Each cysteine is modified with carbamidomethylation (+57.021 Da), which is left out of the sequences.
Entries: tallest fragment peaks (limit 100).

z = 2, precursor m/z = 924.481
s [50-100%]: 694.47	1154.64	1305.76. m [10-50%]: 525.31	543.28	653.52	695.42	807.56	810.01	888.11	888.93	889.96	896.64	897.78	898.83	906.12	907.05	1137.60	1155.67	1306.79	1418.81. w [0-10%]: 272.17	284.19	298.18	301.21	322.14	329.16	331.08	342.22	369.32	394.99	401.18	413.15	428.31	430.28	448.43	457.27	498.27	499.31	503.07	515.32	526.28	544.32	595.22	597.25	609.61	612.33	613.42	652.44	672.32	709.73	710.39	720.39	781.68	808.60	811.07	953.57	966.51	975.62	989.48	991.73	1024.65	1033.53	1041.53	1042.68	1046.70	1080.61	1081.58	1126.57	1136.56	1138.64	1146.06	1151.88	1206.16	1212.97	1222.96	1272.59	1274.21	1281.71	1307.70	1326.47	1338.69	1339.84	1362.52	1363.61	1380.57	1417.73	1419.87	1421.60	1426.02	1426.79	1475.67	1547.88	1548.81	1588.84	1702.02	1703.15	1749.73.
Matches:
  SNVELPQCIIPSSYIK | 99%
Modified residues: only the fixed ones; Chemical formula: C82H134N20O26S; Calculated mass: 1846.9499 Da; Observed mass: 1846.947 Da; Residues whose order the peaks leave open: S1-V3, P6-Q7, C8-I9, S13-Y14, I15-K16
Peak annotations: b3-NH3 at 284.19, b3 at 301.21, b4-NH3 at 413.15, b4 at 430.28, a5 at 515.32, b5-H2O at 525.31, b5 at 543.28, b5 M+1 at 544.32, y5 at 597.25, a6 at 612.33, y11^2 at 653.52, y6 at 694.47, y6 M+1 at 695.42, y7 at 807.56, y7 M+1 at 808.60, b9-NH3 at 1024.65, b9 at 1041.53, b9 M+1 at 1042.68, y9 at 1080.61, y9 M+1 at 1081.58, b10-H2O at 1136.56, b10-NH3 at 1137.60, b10-NH3 M+1 at 1138.64, b10 at 1154.64, b10 M+1 at 1155.67, y11 at 1305.76, y11 M+1 at 1306.79, b12 at 1338.69, b12 M+1 at 1339.84, y12 at 1418.81, y12 M+1 at 1419.87, y13 at 1547.88, y13 M+1 at 1548.81, b14 at 1588.84

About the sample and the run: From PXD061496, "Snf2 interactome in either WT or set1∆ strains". Sampled organism(s): Saccharomyces cerevisiae. Experimental condition: material: Snf2-GFP affinity purification; extract: GFP nanobody pull-down, in-gel trypsin digest. The digesting enzyme was trypsin. Measurements were performed with Orbitrap Fusion as the instrument. Fragment masses are of low resolution, good to about 0.5 m/z.